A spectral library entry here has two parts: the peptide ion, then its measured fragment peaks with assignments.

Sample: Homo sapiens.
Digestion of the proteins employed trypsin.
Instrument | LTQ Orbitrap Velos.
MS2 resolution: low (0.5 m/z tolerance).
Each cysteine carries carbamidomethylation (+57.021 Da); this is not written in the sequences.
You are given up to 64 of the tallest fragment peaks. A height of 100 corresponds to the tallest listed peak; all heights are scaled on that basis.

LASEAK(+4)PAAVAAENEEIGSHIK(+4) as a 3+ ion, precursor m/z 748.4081
	{314.03, 4}
	{315.02, 8}
	{323.06, 4}
	{386.07, 6}
	{401.21, 5}
	{414.08, 13}
	{415.13, 4}
	{471.39, 5}
	{472.17, 7} <b5>
	{488.20, 8} <y4>
	{489.23, 7}
	{499.17, 10}
	{507.34, 14} <b11 2+>
	{527.19, 20} <y5-H2O>
	{545.24, 18} <y5>
	{546.25, 7} <y5 M+1>
	{571.31, 8}
	{598.24, 27} <b13-H2O 2+>
	{599.23, 10}
	{607.34, 9} <b13 2+>
	{615.48, 9}
	{616.28, 15} <y11 2+>
	{633.32, 12}
	{651.40, 10} <y12 2+>
	{658.31, 16} <y6>
	{684.36, 12} <b7-NH3>
	{686.98, 32} <y20 3+>
	{730.29, 100}
	{731.26, 87}
	{732.30, 25}
	{736.58, 21} <y14 2+>
	{739.42, 44}
	{740.32, 15}
	{787.34, 12} <y7>
	{788.34, 5} <y7 M+1>
	{793.34, 6} <b16 2+>
	{820.50, 17} <y16 2+>
	{821.35, 6}
	{829.35, 4}
	{843.35, 8} <b9>
	{844.37, 5} <b9 M+1>
	{886.56, 6} <y17 2+>
	{889.43, 5}
	{916.36, 9} <y8>
	{917.35, 5} <y8 M+1>
	{922.09, 18} <y18 2+ or b19 2+>
	{923.02, 5}
	{942.39, 15} <b10>
	{943.43, 8} <b10 M+1>
	{990.59, 12} <b20 2+>
	{1013.42, 14} <b11 or y9-NH3>
	{1014.50, 7}
	{1021.64, 8}
	{1030.10, 36} <y20 2+>
	{1031.12, 14}
	{1047.06, 21} <b21 2+>
	{1047.96, 9}
	{1084.44, 6} <b12>
	{1124.31, 5}
	{1159.40, 6} <y10>
	{1160.40, 6} <y10 M+1>
	{1213.43, 7}
	{1214.52, 5}
	{1230.43, 5} <y11>
Confidence: almost certain